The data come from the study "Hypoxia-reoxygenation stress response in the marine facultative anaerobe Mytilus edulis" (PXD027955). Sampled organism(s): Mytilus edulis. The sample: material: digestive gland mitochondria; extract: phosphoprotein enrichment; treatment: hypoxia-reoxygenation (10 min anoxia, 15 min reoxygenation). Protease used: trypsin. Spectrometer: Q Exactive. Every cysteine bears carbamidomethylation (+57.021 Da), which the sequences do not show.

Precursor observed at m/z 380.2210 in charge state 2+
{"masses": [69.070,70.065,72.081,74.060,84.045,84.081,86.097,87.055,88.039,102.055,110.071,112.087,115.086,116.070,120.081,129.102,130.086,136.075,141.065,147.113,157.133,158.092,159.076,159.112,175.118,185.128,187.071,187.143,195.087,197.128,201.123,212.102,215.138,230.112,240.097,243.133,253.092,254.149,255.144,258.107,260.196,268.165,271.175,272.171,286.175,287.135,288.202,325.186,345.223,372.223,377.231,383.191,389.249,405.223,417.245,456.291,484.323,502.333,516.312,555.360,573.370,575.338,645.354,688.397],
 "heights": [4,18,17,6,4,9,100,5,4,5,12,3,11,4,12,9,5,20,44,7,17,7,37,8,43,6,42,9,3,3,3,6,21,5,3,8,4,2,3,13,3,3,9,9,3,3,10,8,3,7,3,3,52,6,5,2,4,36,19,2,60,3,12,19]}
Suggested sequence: ADALTLR (very strong, 99%)
Modifications: none
Elemental formula: C32H58N10O11
Precursor error: -1.6 ppm
Intensity explained: 64%
Source protein: ATPeV1D (MEDL_53094, A0A8S3UEZ0)
Protein positions: 37-43
Protein's organism: Mytilus edulis
Neutral mass: 758.427 Da
Stretches of unproven order: none
Peak identities: 86.097: immonium L/I, 573.370: y5, 389.249: y3, 175.118: y1, 187.071: b2, 159.076: a2, 502.333: y4, 215.138: internal LT, 688.397: y6, 157.133: internal AL-CO, 258.107: b3, 288.202: y2, 271.175: y2-NH3, 187.143: internal LT-CO, 372.223: y3-NH3, 158.092: y1-NH3, 185.128: internal AL, 74.060: immonium T, 230.112: a3, 484.323: y4-H2O, 88.039: immonium D, 112.087: immonium R-NH3, 268.165: internal ALT-H2O, 286.175: internal ALT, 240.097: b3-H2O, 197.128: internal LT-H2O, 555.360: y5-H2O